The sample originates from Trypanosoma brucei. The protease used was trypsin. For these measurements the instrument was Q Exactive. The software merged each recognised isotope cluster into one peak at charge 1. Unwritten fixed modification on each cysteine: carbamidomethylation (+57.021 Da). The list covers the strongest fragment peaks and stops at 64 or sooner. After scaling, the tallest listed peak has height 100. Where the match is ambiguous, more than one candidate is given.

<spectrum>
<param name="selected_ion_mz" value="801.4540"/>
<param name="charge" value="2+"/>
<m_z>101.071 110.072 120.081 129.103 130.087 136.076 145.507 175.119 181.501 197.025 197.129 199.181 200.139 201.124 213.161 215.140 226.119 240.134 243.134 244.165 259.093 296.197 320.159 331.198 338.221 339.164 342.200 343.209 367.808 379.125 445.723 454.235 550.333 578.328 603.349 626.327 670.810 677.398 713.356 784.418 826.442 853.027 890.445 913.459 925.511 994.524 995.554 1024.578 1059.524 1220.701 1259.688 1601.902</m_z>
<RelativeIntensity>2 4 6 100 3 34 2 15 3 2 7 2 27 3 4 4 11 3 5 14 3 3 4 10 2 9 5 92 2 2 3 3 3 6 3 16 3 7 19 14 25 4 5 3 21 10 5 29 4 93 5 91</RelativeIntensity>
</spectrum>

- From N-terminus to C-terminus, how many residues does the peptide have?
  16 residues in total.

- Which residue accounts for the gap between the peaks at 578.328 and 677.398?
  They sit 99.070 apart, and that matches valine (V) (residue mass 99.068).

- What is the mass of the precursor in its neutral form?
  The m/z less the proton mass (1.00728), all multiplied by 2, is 1600.893 Da.

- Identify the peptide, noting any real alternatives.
  - [Gln->pyro-Glu]-QAAKPVVVLSPADPAR (prob. 0.99)

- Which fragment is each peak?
  101.071: immonium Q; 175.119: y1; 197.129: internal-PV; 200.139: internal-AK; 201.124: internal-LS; 213.161: internal-VL; 226.119: a3; 296.197: internal-PVV; 343.209: y3; 550.333: a6; 578.328: b6; 626.327: y6; 677.398: b7; 713.356: y7; 826.442: y8; 925.511: y9; 1024.578: y10; 1220.701: y12; 1601.902: precursor

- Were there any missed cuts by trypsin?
  There are none.

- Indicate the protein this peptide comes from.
  Uncharacterized protein (Tb10.61.0160, Q387Q4), residues 177 to 192.

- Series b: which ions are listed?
  b6 and b7.

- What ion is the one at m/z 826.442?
  The peak at m/z 826.442 comes from y8, that is, the last 8 residues (LSPADPAR), charge 1+.